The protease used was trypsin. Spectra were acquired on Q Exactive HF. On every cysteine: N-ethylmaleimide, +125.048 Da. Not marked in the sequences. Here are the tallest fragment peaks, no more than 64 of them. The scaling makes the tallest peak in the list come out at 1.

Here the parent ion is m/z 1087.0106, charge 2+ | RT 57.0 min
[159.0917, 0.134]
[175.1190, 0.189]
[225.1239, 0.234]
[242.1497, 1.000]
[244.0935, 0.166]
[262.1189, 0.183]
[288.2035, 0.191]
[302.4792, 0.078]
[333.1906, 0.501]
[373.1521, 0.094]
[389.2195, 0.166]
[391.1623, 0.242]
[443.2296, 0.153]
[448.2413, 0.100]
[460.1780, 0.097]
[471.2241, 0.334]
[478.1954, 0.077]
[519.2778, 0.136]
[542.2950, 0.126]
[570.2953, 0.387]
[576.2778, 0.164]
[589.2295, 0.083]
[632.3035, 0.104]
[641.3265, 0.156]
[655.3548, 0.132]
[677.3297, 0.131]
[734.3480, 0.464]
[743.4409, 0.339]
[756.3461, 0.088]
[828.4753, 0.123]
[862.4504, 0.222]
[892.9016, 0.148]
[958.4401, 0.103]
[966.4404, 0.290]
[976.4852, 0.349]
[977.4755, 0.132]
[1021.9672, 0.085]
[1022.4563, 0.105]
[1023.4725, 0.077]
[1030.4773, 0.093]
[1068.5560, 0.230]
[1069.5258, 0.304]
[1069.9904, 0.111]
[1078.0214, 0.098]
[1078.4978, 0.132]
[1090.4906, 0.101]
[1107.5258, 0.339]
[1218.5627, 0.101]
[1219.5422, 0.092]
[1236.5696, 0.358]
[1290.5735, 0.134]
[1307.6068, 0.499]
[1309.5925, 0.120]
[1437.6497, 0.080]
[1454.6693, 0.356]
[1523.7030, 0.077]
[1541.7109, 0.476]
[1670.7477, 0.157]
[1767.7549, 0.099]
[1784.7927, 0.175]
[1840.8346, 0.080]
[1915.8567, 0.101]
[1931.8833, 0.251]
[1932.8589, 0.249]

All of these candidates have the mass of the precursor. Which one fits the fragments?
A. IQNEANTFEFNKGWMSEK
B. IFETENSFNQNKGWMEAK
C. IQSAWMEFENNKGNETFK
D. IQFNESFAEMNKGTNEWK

Candidate D: IQFNESFAEMNKGTNEWK.

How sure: good, 90%
Annotated peaks:
159.0917  immonium W
225.1239  b2-NH3
242.1497  b2
244.0935  int NE
262.1189  int FN
333.1906  y2
373.1521  int FNE-H2O
389.2195  b3
391.1623  int FNE
478.1954  int FNES
576.2778  y4
632.3035  b5
677.3297  y5
734.3480  y6
862.4504  y7
892.9016  y15++
966.4404  y16++
976.4852  y8
1030.4773  y17++
1078.4978  p-NH3++
1090.4906  y9-NH3
1107.5258  y9
1218.5627  y10-H2O
1219.5422  y10-NH3
1236.5696  y10
1290.5735  y11-NH3
1307.6068  y11
1437.6497  y12-NH3
1454.6693  y12
1523.7030  y13-H2O
1541.7109  y13
1670.7477  y14
1767.7549  y15-NH3
1784.7927  y15
1840.8346  b16
1931.8833  y16